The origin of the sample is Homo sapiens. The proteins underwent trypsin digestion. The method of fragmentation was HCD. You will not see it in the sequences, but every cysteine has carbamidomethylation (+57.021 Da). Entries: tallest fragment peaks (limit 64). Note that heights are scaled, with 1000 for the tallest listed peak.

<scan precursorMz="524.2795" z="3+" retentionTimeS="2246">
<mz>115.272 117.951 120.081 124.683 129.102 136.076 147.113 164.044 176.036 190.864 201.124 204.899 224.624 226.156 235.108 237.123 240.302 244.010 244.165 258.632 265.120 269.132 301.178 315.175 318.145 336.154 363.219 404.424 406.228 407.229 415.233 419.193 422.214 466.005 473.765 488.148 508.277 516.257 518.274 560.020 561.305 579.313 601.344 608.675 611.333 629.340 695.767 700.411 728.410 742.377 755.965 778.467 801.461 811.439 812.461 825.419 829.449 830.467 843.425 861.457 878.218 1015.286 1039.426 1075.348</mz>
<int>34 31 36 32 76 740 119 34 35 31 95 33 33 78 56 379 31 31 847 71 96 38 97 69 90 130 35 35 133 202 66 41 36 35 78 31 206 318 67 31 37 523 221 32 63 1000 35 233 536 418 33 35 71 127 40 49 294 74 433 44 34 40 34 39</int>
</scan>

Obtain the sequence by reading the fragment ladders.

Precursor: m/z 524.2795; charge: 3+; neutral mass: 1569.817 Da.

Starting from water plus a proton (19.018), the y series reads from the C-terminus:
y1 147.113: +128.095 = K
y2 244.165: +97.052 = P
y3 407.229: +163.064 = Y
y4 508.277: +101.048 = T
y5 579.313: +71.036 = A
y6 742.377: +163.064 = Y
y7 843.425: +101.048 = T
Going from the last y ion to the whole peptide (MH+): 727.40 = an unassigned stretch

b series read N-terminus first; origin at a proton (1.007):
b? 516.257: +515.250 = an unassigned stretch
b? 629.340: +113.083 = L/I
b? 728.410: +99.070 = V
b? 829.449: +101.039 = T

Putting the steps together: (515.250 Da)LVTYATYPK. This is not a full sequence. Any L could be I.

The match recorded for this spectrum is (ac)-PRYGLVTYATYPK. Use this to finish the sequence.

The gap of 515.250 is (ac)-PRYG, calculated 515.249.
Total: 1569.819 Da calculated, 1569.817 Da from the precursor.

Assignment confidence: 0.99
Annotation: 147.113 [y1] | 244.165 [y2] | 407.229 [y3] | 508.277 [y4] | 579.313 [y5] | 742.377 [y6] | 843.425 [y7] | 422.214 [y7++] | 516.257 [b4] | 258.632 [b4++] | 629.340 [b5] | 315.175 [b5++] | 728.410 [b6] | 829.449 [b7] | 415.233 [b7++] | 129.102 [y1-H2O] | 226.156 [y2-H2O] | 561.305 [y5-H2O] | 825.419 [y7-H2O] | 611.333 [b5-H2O] | 811.439 [b7-H2O] | 406.228 [b7-H2O++] | 601.344 [a5] | 700.411 [a6] | 801.461 [a7] | 518.274 [precursor-H2O+++] | 201.124 [internal-VT] | 235.108 [internal-YA] | 237.123 [internal-TY-CO] | 265.120 [internal-TY] | 318.145 [internal-TYA-H2O] | 336.154 [internal-TYA] | 136.076 [immonium Y]